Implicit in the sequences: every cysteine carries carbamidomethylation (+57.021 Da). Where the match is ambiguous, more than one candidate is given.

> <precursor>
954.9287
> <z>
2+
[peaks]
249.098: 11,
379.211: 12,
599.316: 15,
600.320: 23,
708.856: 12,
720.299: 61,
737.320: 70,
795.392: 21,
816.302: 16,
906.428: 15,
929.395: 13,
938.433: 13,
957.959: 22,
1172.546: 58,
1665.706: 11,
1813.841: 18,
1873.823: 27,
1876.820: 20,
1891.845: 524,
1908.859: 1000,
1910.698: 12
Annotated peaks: y11 1172.55 | b3 +QHL 379.21 | b6 +END 737.32 | b15 1665.71 | b2-NH3 249.10 | b6-NH3 720.30 | p 1908.86
Proposed peptide: QHLENDPGSNEDTDIPK (confidence 0.60)
Measured neutral mass: 1907.843 Da

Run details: The sample originates from Homo sapiens. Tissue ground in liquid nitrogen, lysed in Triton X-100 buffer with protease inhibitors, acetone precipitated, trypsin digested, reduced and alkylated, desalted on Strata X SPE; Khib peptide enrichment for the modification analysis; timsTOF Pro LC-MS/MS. The protein sample was treated with trypsin for digestion. Measured on timsTOF Pro. Multiply charged fragments may be listed at their singly charged m/z, since the data were charge-deconvoluted.